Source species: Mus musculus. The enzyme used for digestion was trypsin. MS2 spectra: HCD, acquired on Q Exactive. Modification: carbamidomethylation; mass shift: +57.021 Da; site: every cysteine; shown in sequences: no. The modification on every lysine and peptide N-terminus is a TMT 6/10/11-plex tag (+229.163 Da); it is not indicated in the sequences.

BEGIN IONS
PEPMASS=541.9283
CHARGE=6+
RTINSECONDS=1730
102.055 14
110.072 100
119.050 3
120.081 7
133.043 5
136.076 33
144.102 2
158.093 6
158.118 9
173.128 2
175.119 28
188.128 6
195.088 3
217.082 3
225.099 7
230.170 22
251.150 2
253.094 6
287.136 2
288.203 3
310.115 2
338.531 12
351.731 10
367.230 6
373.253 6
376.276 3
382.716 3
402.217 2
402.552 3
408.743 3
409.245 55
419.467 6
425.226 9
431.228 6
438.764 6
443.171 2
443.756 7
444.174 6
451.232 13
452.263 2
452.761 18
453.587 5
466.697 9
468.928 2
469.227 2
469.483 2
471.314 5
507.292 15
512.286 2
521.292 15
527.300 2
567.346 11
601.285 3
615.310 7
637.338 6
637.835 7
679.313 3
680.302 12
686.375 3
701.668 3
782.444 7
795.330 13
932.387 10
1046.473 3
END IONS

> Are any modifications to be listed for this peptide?
No modification to report.

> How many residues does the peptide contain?
Peptide length = 24 residues.

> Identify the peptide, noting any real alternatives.
1) KDDSHYSLCHGDTAGVIHDNDFER (very strong)

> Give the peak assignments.
m/z 175.119: y1
m/z 451.232: y3
m/z 680.302: y5
m/z 795.330: y6
m/z 932.387: y7
m/z 466.697: y7++
m/z 601.285: y10++
m/z 351.731: b2++
m/z 409.245: b3++
m/z 452.761: b4++
m/z 521.292: b5++
m/z 402.217: b6+++
m/z 431.228: b7+++
m/z 468.928: b8+++
m/z 701.668: b15+++
m/z 158.093: y1-NH3
m/z 287.136: y2-NH3
m/z 443.756: b4-H2O++
m/z 512.286: b5-H2O++
m/z 637.338: b7-H2O++
m/z 195.088: HG internal
m/z 217.082: DT internal
m/z 225.099: SH internal
m/z 251.150: IH internal
m/z 253.094: HD internal
m/z 310.115: HGD internal
m/z 102.055: imm. E
m/z 110.072: imm. H
m/z 120.081: imm. F
m/z 133.043: imm. C(cam)
m/z 136.076: imm. Y
m/z 230.170: cleaved tag
m/z 402.552: b6+++ iso1
m/z 637.835: b7-H2O++ iso1

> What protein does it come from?
Protein phosphatase 1 regulatory subunit 3A (Ppp1r3a, Q99MR9), residues 757 to 780.

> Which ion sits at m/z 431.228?
That's b7+++ at m/z 431.228, in other words the first 7 residues (KDDSHYS), charge 3+.